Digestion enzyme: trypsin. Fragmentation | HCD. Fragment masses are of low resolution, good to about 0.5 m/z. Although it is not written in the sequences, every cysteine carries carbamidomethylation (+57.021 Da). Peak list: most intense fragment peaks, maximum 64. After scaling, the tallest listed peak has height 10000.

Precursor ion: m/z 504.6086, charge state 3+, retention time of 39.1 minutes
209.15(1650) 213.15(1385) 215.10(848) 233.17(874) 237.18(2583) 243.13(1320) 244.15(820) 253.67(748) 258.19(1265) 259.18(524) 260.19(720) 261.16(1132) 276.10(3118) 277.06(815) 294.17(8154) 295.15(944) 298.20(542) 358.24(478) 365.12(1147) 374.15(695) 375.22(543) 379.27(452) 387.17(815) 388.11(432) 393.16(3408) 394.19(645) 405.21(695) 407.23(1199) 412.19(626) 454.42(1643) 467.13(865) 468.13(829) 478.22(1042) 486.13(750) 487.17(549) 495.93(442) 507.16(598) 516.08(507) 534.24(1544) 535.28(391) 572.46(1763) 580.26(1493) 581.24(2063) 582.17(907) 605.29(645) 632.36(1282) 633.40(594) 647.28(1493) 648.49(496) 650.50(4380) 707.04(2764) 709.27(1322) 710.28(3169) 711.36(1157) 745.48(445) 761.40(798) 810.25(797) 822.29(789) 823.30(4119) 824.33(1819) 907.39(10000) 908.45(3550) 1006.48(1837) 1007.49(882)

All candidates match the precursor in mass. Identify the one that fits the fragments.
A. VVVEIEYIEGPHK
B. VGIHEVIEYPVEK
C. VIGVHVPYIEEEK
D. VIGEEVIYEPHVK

Answer: C
Matching b and y ions: 3 for A, 4 for B, 14 for C and 5 for D.

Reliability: 99%
Interpreted peaks:
- y2, 276.10
- y3, 405.21
- y4, 534.24
- y5, 647.28
- y6, 810.25
- y7, 907.39
- y7 2+, 454.42
- y8, 1006.48
- y9 2+, 572.46
- y11 2+, 650.50
- y12 2+, 707.04
- b2, 213.15
- b5 2+, 253.67
- b6, 605.29
- y2-H2O, 258.19
- y3-H2O, 387.17
- b6-H2O 2+, 294.17
- y4 isotope, 535.28
- y7 isotope, 908.45
- y8 isotope, 1007.49